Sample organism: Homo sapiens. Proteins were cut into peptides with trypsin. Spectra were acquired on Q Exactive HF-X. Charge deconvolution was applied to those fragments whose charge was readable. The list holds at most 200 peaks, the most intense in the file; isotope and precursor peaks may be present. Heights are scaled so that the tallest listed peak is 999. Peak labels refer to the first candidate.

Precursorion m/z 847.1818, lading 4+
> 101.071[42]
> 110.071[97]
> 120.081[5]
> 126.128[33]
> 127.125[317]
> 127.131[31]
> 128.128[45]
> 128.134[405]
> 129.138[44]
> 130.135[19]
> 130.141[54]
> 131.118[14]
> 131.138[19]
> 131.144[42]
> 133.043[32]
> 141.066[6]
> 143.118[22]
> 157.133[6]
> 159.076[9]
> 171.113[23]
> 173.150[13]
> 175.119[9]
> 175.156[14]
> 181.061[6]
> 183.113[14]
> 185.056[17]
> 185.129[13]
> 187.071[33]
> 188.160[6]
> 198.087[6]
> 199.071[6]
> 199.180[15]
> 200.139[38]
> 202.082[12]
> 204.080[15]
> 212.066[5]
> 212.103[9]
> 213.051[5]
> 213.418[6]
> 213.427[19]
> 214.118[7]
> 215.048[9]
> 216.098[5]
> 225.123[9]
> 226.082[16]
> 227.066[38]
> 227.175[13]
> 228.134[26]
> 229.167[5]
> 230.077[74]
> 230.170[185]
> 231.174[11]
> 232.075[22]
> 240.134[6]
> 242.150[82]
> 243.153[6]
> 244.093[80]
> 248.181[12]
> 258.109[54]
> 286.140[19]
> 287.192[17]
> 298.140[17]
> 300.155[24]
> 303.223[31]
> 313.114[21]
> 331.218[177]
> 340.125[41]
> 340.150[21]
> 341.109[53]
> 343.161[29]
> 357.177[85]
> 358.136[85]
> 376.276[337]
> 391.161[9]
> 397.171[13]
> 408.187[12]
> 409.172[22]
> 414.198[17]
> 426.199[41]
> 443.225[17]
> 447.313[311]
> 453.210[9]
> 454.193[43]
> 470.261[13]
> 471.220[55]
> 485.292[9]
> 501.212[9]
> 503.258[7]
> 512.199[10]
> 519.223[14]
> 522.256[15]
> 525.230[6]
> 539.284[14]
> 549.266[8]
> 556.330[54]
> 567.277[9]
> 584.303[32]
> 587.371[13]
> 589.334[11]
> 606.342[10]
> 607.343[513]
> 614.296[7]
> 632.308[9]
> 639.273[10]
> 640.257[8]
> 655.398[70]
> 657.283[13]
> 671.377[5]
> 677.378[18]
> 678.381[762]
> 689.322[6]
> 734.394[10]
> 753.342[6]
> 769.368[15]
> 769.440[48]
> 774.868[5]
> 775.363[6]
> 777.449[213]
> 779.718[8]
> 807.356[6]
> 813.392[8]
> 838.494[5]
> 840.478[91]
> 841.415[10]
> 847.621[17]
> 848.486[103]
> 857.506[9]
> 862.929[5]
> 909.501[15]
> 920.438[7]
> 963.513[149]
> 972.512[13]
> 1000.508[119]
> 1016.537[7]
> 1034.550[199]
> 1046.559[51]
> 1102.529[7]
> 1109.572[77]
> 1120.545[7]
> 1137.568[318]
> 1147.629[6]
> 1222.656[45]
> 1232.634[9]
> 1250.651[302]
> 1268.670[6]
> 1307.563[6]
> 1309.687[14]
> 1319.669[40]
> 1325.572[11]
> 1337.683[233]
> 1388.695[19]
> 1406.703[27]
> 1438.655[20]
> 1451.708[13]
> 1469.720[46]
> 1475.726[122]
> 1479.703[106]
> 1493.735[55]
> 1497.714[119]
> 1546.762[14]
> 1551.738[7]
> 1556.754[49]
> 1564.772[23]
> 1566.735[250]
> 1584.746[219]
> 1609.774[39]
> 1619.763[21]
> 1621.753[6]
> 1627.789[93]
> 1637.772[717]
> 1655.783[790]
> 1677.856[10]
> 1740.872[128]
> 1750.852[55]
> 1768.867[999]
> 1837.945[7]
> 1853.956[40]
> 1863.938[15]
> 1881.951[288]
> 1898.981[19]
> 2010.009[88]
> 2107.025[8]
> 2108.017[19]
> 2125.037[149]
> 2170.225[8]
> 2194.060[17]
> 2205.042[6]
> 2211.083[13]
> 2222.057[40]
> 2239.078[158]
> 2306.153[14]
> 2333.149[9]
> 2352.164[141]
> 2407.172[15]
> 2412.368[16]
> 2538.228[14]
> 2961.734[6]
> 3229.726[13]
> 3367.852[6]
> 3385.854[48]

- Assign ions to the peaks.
  immonium Q 101.071
immonium H 110.071
reporter 126.128
reporter 127.125
reporter 127.131
reporter 128.128
reporter 128.134
reporter 129.138
reporter 130.135
reporter 130.141
reporter 131.138
reporter 131.144
immonium C(cam) 133.043
internal-SA-H2O 141.066
internal-AV-CO 143.118
internal-AL-CO 157.133
internal-SA 159.076
internal-AV 171.113
internal-AL 185.129
internal-AD 187.071
internal-LL-CO 199.180
internal-NI-CO 200.139
internal-DN-CO 202.082
internal-AC(+57.02)-CO 204.080
internal-VN 214.118
internal-QD-CO 216.098
internal-LL 227.175
internal-NI 228.134
internal-DN 230.077
intact tag 230.170
intact tag isotope 231.174
internal-AC(+57.02) 232.075
internal-LQ 242.150
internal-LQ isotope 243.153
internal-QD 244.093
internal-ADA 258.109
internal-DAV 286.140
internal-IAD 300.155
a1 303.223
b1 331.218
internal-DNI 343.161
internal-LQD 357.177
internal-QDN 358.136
y1 376.276
internal-DNIA 414.198
y2 447.313
internal-LLQD 470.261
internal-LQDN 471.220
b3 485.292
b4 556.330
y3-H2O 589.334
y3 607.343
b5 655.398
y4 678.381
b6 769.440
y5 777.449
b7 840.478
y7 963.513
a8 972.512
b8 1000.508
y8-H2O 1016.537
y8 1034.550
a9 1109.572
b9-NH3 1120.545
b9 1137.568
y9 1147.629
a10 1222.656
b10-H2O 1232.634
b10 1250.651
a11 1309.687
b11-H2O 1319.669
b11 1337.683
a12 1469.720
b12 1497.714
a13 1556.754
b13-H2O 1566.735
b13 1584.746
a14 1627.789
b14-H2O 1637.772
b14 1655.783
a15 1740.872
b15-H2O 1750.852
b15 1768.867
a16 1853.956
b16-H2O 1863.938
b16 1881.951
b17 2010.009
b18-H2O 2107.025
b18-NH3 2108.017
b18 2125.037
a19 2211.083
b19-NH3 2222.057
b19 2239.078
b20 2352.164
b22 2538.228

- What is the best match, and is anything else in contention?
  1. (+229.16)-TPGAVNAC(+57.02)HLSC(+57.02)SALLQDNIADAVAC(+57.02)AK(+229.16) (99%)

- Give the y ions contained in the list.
  y1, y2, y3, y4, y5, y7, y8 and y9.

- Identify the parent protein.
  Lysozyme C (LYZ, P61626), residues 88 to 115.

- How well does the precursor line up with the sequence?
  Compared with the calculated m/z (847.1821), the error amounts to -0.4 ppm.